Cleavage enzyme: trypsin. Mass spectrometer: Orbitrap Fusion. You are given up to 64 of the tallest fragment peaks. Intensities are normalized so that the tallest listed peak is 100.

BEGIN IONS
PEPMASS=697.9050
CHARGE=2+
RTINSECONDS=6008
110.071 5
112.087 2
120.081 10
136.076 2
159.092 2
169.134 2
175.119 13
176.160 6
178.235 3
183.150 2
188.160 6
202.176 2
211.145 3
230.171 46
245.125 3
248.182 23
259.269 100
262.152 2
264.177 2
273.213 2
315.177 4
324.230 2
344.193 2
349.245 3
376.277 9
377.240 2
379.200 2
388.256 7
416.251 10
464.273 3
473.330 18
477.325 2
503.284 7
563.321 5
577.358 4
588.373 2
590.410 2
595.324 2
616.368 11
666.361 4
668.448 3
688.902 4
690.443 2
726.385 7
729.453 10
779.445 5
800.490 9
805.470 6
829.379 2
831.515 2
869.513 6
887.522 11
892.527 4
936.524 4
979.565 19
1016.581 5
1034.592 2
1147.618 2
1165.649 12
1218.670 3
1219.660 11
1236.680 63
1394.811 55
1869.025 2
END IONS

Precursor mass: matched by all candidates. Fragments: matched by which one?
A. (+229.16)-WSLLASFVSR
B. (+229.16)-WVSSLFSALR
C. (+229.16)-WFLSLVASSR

Option A. Ion matches (b and y): 14 for A, 3 for B and 5 for C.

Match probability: 0.99
Interpreted peaks: imm. R-NH3 = 112.087; imm. F = 120.081; imm. W = 159.092; y1 = 175.119; intact tag = 230.171; y2-NH3 = 245.125; y2 = 262.152; y3-NH3 = 344.193; a1 = 388.256; b1 = 416.251; b2 = 503.284; a3 = 588.373; y5 = 595.324; b3 = 616.368; y6 = 666.361; prec-H2O++ = 688.902; b4 = 729.453; y7 = 779.445; b5 = 800.490; b6-H2O = 869.513; b6 = 887.522; y8 = 892.527; y9 = 979.565; b7-H2O = 1016.581; b7 = 1034.592; prec = 1394.811